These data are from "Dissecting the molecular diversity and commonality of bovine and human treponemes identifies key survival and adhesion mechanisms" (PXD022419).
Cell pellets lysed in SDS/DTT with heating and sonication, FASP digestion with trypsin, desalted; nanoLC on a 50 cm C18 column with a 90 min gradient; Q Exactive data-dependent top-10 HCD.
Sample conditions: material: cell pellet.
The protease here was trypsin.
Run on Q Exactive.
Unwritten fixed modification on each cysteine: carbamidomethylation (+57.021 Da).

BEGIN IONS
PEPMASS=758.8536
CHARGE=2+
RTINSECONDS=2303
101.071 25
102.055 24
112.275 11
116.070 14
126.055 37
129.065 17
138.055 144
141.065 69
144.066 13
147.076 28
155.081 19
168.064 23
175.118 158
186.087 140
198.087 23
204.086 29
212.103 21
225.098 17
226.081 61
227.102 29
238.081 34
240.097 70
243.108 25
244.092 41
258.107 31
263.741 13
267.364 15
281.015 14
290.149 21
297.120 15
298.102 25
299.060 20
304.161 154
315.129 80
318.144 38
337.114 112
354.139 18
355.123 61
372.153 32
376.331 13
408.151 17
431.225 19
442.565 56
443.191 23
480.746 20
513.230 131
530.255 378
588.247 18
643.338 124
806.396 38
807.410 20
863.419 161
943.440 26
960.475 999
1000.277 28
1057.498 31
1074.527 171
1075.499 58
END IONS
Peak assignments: y1 +R (175.118), y2 +E (304.161), y4 +PE (530.255), y5 +L (643.338), y6 +Y (806.396), y7 +G (863.419), y8 +P (960.475), y8(2+) (480.746), y9 +N (1074.527), b2 +AN (186.087), b3 +E (315.129), b4 +Q (443.191), y4-17 (513.230), y8-17 (943.440), y9-17 (1057.498), b3-18 (297.120), b3-17 (298.102), internal-PG (155.081), internal-NP (212.103), internal-NE-18 (226.081), internal-PE (227.102), internal-EQ-18 (240.097), internal-QN (243.108), internal-NE (244.092), internal-EQ (258.107), internal-PGY (318.144), internal-NEQ-18 (354.139), internal-NEQ (372.153), internal-PGYL (431.225), immonium Q (101.071), immonium E (102.055)
Best hit: ANEQNPGYLPEER
Estimated confidence: very strong
Alternative assignments: none
Monoisotopic mass: 1515.6954 Da
Error: -1.8 ppm
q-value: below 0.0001
Protein: Exodeoxyribonuclease III (Xth) (HMPREF9195_01815, A0AA87TEE0)
Stretches of unproven order: A1-N2, P10-E11